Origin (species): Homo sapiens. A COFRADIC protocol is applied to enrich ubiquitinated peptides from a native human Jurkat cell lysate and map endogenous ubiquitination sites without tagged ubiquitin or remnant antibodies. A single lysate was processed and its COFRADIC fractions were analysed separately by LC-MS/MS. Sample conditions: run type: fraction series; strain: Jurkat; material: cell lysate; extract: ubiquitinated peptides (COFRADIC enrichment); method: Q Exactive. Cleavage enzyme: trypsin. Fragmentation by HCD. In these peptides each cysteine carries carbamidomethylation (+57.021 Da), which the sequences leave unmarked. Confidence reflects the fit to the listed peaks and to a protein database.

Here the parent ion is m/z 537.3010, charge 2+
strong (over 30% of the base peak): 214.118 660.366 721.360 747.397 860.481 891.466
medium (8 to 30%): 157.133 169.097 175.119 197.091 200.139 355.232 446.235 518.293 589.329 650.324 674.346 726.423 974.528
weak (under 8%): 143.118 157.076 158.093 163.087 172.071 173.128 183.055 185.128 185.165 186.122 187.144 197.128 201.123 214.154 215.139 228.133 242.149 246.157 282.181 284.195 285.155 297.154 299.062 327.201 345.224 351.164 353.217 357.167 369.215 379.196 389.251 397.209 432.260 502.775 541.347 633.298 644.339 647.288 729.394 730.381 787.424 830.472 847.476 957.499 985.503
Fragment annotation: {"175.119": "y1 +R", "389.251": "y3 +TL", "518.293": "y4 +Q(deam)", "589.329": "y5 +A", "660.366": "y6 +A", "747.397": "y7 +S", "860.481": "y8 +L", "974.528": "y9 +N", "214.118": "b2 +VN", "327.201": "b3 +L", "158.093": "y1-17", "729.394": "y7-18", "957.499": "y9-17", "197.091": "b2-17", "397.209": "b4-17", "186.122": "a2", "173.128": "internal LS-28", "187.144": "internal TL-28", "197.128": "internal TL-18", "200.139": "internal NL-28", "201.123": "internal LS", "215.139": "internal TL", "228.133": "internal NL"}
Match: VNLSAAQ(deam)TLR
Confidence: near certain
Also possible: none close
Chemical formula: C45H80N14O16
Bonds covered: 8 of 9
Source protein: Programmed cell death protein 10 (PDCD10, Q9BUL8)
Taxon: Homo sapiens
Neutral mass: 1072.587 Da
Order not fixed by the main ion series: T8-L9